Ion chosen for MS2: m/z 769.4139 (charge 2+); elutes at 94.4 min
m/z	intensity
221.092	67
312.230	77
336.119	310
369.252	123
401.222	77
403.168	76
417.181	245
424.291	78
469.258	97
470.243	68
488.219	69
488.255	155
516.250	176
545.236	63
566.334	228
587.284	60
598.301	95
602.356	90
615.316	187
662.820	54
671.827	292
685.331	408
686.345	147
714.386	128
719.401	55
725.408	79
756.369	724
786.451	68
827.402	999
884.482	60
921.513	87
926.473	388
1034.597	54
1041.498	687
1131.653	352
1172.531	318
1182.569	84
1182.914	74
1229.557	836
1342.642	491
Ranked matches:
1. GYDAPLC[Propionamide]NLLLFK | high, 90%
Modifications: propionamide on C7; Formula: C72H112N16O19S; Theoretical neutral mass: 1536.8010 Da; Error: +7.9 ppm; Explained intensity: 13%; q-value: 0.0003; Precursor neutral mass: 1536.813 Da; Stretches of unproven order: G1-Y2, C7-K13
Assignments:
  221.092 b2
  336.119 b3
  566.334 y9++
  921.513 y7
  1034.597 y8
  1131.653 y9

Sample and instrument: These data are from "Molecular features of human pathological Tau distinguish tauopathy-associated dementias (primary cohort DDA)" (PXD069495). Material from Homo sapiens was analysed. Recorded for this sample: material: cerebral cortex; clinical group: chronic traumatic encephalopathy; extract: sarkosyl-insoluble fraction. For digestion, trypsin was used. Run on timsTOF Pro.